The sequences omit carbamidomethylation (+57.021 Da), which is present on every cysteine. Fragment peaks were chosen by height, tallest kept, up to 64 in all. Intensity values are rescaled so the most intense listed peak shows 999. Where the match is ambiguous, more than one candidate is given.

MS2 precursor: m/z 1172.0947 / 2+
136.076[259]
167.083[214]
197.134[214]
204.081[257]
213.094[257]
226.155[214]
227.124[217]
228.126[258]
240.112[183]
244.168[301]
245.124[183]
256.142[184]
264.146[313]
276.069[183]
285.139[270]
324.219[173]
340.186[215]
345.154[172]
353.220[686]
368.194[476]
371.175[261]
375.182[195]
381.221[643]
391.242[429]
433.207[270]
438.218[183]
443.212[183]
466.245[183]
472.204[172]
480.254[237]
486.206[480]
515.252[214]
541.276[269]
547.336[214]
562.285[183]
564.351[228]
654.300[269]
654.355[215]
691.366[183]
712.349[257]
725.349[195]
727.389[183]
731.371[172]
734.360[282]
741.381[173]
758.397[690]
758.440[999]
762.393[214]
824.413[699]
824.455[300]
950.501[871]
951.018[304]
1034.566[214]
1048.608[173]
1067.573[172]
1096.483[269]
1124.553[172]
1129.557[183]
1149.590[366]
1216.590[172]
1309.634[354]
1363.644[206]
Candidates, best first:
  VQTDPPSVPICDLYPNGVFPK 90%
Elemental formula: C107H163N25O32S | Theoretical neutral mass: 2342.1617 Da | Mass error: +5.6 ppm | Explained intensity: 35% | Cleavages seen: 11 of 20 | Order not fixed by the main ion series: V1-D4, P6-S7, P9-I10, L13-Y14, P15-N16, G17-V18, P20-K21
Ions assigned: {"y7": 758.440, "y17^2": 950.501, "b8": 824.413, "int(PICD)": 486.206, "int(PNGV)": 368.194, "y3": 391.242, "y10": 1149.590, "b12": 1309.634, "y2": 244.168, "b5": 541.276, "imm Y": 136.076, "y5": 547.336, "b10": 1034.566, "b7": 725.349, "y7-NH3": 741.381}

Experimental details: The sample originates from Homo sapiens. Protease: trypsin. MS used: TripleTOF 5600.